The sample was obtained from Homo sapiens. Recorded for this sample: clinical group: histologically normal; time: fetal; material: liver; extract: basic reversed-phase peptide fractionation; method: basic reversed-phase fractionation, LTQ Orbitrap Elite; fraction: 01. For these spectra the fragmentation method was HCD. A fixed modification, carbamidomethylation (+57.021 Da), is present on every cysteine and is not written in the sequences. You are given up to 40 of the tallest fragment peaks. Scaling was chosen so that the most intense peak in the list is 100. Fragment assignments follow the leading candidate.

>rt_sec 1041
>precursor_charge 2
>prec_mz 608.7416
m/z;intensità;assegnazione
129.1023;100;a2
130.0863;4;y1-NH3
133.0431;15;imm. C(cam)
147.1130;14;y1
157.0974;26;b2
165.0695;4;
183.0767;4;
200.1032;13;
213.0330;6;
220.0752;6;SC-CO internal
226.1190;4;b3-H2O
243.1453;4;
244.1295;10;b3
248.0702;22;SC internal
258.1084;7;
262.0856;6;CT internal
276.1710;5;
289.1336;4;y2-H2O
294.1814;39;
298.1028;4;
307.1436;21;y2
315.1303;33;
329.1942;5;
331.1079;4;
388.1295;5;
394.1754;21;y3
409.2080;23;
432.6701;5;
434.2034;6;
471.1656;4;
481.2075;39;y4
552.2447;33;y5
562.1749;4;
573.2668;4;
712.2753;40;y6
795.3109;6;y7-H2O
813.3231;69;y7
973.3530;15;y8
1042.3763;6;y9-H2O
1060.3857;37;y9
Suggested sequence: GVSCTCASSCK (prob. 0.99)
Modified residues: only the fixed ones; Chemical formula: C44H77N15O19S3; Theoretical neutral mass: 1215.4682 Da; Error: +0.3 ppm; Cleavages seen: 9 of 10; Source protein: Metallothionein-1G (MT1G, P13640); Protein positions: 11-21; Organism: Homo sapiens; Residues whose order the peaks leave open: G1-V2